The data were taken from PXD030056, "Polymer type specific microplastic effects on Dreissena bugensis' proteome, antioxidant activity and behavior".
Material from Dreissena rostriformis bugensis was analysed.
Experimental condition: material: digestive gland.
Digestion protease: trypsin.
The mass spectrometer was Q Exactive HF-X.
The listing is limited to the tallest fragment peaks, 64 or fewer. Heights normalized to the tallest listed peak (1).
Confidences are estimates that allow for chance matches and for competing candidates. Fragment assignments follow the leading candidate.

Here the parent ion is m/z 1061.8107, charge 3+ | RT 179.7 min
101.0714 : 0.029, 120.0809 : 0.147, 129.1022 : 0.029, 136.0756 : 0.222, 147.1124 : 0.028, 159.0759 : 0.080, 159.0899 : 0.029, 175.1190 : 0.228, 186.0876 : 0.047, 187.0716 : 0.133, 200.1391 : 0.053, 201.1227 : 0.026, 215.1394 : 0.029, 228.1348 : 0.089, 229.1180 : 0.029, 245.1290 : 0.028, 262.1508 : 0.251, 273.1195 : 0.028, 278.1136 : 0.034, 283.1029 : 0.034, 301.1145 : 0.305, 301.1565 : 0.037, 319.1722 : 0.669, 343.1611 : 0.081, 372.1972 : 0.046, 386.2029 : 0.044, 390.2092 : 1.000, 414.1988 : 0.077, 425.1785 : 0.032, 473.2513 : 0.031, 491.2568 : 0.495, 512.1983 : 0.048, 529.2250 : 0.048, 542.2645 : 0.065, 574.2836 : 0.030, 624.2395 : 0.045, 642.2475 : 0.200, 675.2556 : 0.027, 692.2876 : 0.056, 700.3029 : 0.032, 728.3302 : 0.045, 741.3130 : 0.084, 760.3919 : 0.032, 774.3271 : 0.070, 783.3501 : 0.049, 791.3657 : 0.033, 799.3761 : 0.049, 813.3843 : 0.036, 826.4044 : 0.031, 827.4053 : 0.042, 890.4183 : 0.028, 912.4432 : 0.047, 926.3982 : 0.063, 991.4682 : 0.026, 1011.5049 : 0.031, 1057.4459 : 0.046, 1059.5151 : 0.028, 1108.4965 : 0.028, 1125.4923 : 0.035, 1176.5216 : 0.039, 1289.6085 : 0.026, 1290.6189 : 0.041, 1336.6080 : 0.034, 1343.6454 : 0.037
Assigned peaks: y1 +R at 175.12 | y2 +S at 262.15 | y3 +G at 319.17 | y4 +A at 390.21 | y5 +T at 491.26 | y6 +C(triox) at 642.25 | y7 +V at 741.31 | y9 +GQ at 926.40 | y10 +M at 1057.45 | b2 +DA at 187.07 | b3 +N at 301.11 | b4 +L at 414.20 | b5 +D at 529.23 | b6 +Y at 692.29 | b8 +VV at 890.42 | y4-H2O at 372.20 | y5-H2O at 473.25 | y6-H2O at 624.24 | b3-H2O at 283.10 | b5-NH3 at 512.20 | b6-NH3 at 675.26 | b7-NH3 at 774.33 | a2 at 159.08 | a3 at 273.12 | a4 at 386.20 | internal AN at 186.09 | internal NL-CO at 200.14 | internal LD-CO at 201.12 | internal NL at 228.13 | internal LD at 229.12 | internal YN at 278.11 | internal NLD at 343.16 | internal FYN at 425.18 | imm(Q) at 101.07 | imm(F) at 120.08 | imm(Y) at 136.08
Peptide call: DANLDYVVEYAHQALFYNMGQVC(triox)TAGSR
Probability: 0.90
Molecular formula: C137H203N37O47S2
Calculated monoisotopic mass: 3182.4073 Da
Explained intensity: 83%
From protein: Aldehyde dehydrogenase (DPMN_143499, A0A9D4GH85)
Measured neutral mass: 3182.410 Da
Order taken from the database: D1-A2, E9-N18, G20-Q21